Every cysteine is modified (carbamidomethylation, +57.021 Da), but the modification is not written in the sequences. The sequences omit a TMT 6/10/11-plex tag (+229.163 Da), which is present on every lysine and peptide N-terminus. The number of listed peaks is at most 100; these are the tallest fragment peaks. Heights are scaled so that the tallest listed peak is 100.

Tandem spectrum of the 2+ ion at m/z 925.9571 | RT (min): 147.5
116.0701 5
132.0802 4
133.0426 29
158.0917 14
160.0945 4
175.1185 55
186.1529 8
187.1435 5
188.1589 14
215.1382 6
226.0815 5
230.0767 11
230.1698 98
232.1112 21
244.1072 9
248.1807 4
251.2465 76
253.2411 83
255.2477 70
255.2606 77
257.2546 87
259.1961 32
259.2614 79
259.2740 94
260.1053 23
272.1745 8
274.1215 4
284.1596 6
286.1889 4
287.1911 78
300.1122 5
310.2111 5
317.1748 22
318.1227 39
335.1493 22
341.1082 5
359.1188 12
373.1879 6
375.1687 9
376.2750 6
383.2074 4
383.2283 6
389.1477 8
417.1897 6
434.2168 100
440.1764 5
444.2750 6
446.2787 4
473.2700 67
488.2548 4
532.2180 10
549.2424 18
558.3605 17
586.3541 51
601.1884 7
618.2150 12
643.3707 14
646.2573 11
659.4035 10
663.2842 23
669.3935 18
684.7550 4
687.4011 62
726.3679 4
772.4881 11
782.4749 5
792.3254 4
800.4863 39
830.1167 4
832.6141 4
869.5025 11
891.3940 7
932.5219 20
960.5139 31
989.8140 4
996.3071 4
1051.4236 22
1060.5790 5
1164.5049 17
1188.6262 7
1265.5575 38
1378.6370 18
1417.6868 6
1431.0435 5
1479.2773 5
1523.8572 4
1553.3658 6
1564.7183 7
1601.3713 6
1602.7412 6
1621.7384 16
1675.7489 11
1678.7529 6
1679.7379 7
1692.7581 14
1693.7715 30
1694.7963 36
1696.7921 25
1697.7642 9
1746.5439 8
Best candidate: GWLTLCVENDVCR
Estimated confidence: near certain, 99%
Error: -1.2 ppm | Intensity explained: 50% | Cleavages seen: 12 of 12 | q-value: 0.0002 | Protein match: Uncharacterized protein (MGAL_10B007170, A0A8B6D801) | Protein positions: 67-79 | Neutral mass: 1849.900 Da | Stretches of unproven order: none
Annotation:
133.0426,C(cam) immonium
158.0917,y1-17
175.1185,y1
230.1698,tag ion
259.1961,a1
287.1911,b1
318.1227,y2-17
335.1493,y2
341.1082,int END-18
359.1188,int END
373.1879,int LCV
375.1687,int TLC
389.1477,int CVE
417.1897,y3-17
434.2168,y3
473.2700,b2
488.2548,int LTLC
532.2180,y4-17
549.2424,y4
558.3605,a3
586.3541,b3
646.2573,y5-17
659.4035,a4
663.2842,y5
669.3935,b4-18
687.4011,b4
772.4881,a5
782.4749,b5-18
792.3254,y6
800.4863,b5
891.3940,y7
932.5219,a6
960.5139,b6
1051.4236,y8
1164.5049,y9
1188.6262,b8
1265.5575,y10
1378.6370,y11
1417.6868,b10
1564.7183,y12

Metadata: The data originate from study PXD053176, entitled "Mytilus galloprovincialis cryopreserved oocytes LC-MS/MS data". The origin of the sample is Mytilus galloprovincialis. Experimental condition: material: oocytes; multiplexed conditions: seawater control, DMSO 1.5 M, ethylene glycol 1.5 M, each cryoprotectant with flash freezing or monitored slow freezing; fraction: 5. Protein cleavage by trypsin. Instrument of acquisition: LTQ Orbitrap Elite.